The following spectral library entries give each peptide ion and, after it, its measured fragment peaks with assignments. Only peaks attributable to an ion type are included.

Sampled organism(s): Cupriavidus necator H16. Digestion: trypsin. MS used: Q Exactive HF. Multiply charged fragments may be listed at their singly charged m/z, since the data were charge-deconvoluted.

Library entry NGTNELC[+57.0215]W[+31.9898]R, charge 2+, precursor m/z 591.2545
* 102.055[16] Imm-E
* 112.087[14] Imm-R-NH3
* 133.043[17] Imm-C(cam)
* 144.077[29] a2
* 155.046[8] b2-NH3
* 158.092[17] y1-NH3
* 172.072[39] b2
* 175.119[100] y1
* 255.109[23] b3-H2O
* 256.091[17] b3-NH3
* 273.119[21] b3
* 357.174[8] NEL internal
* 375.177[20] y2-H2O
* 376.162[13] y2-NH3
* 393.188[14] y2
* 553.220[59] y3
* 666.301[50] y4
* 777.338[10] y5-H2O
* 795.337[18] y5
* 909.388[29] y6
ID confidence: 90%